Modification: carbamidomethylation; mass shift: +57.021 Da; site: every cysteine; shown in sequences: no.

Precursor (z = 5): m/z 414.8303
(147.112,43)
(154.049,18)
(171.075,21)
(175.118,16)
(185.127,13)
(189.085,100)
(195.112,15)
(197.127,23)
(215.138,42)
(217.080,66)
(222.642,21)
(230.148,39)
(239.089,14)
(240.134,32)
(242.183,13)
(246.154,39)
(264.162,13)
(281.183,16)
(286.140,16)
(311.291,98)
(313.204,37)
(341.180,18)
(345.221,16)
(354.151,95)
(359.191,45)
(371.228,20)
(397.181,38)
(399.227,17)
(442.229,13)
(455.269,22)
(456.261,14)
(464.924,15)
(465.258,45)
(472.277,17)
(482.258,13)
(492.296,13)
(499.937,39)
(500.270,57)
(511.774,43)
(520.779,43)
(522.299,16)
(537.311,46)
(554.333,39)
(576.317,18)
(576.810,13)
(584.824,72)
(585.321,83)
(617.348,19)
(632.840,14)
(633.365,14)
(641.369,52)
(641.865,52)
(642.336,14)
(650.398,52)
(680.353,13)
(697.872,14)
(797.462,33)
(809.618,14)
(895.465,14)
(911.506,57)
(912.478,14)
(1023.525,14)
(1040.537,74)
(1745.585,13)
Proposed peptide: TKELTSELKENFIRFSK
Est. probability: 0.99
Modifications: none; Elemental formula: C93H152N24O29; Monoisotopic mass: 2069.1157 Da; Explained intensity: 48%; Observed mass: 2069.115 Da; Order not shown by the fragments: T1-K2, S6-E7, R14-S16
Fragment annotation:
(147.112,43) y1+
(154.049,18) ?
(171.075,21) ?
(175.118,16) ?
(185.127,13) ?
(189.085,100) ?
(195.112,15) ?
(197.127,23) ?
(215.138,42) ?
(217.080,66) ?
(222.642,21) ?
(230.148,39) b2+
(239.089,14) ?
(240.134,32) ?
(242.183,13) ?
(246.154,39) ?
(264.162,13) ?
(281.183,16) ?
(286.140,16) ?
(311.291,98) ?
(313.204,37) ?
(341.180,18) b3-H2O+
(345.221,16) ?
(354.151,95) ?
(359.191,45) b3+
(371.228,20) internal-KEL
(397.181,38) ?
(399.227,17) ?
(442.229,13) ?
(455.269,22) ?
(456.261,14) y7++
(464.924,15) ?
(465.258,45) ?
(472.277,17) b4+
(482.258,13) ?
(492.296,13) ?
(499.937,39) y12+++
(500.270,57) internal-ELKE
(511.774,43) y8-H2O++
(520.779,43) y8++
(522.299,16) ?
(537.311,46) y4+
(554.333,39) ?
(576.317,18) y9-NH3++
(576.810,13) ?
(584.824,72) y9++
(585.321,83) y9++ iso1
(617.348,19) ?
(632.840,14) ?
(633.365,14) y5-NH3+
(641.369,52) y10++
(641.865,52) y10++ iso1
(642.336,14) b6-H2O+
(650.398,52) y5+
(680.353,13) ?
(697.872,14) ?
(797.462,33) y6+
(809.618,14) ?
(895.465,14) ?
(911.506,57) y7+
(912.478,14) y15-NH3++
(1023.525,14) y8-NH3+
(1040.537,74) y8+
(1745.585,13) ?

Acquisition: This sample is of Homo sapiens origin. The sample: material: urine; method: MStern blot, Q Exactive, 75 min gradient, DDA. Protease: trypsin. Tandem mass spectra were obtained by HCD.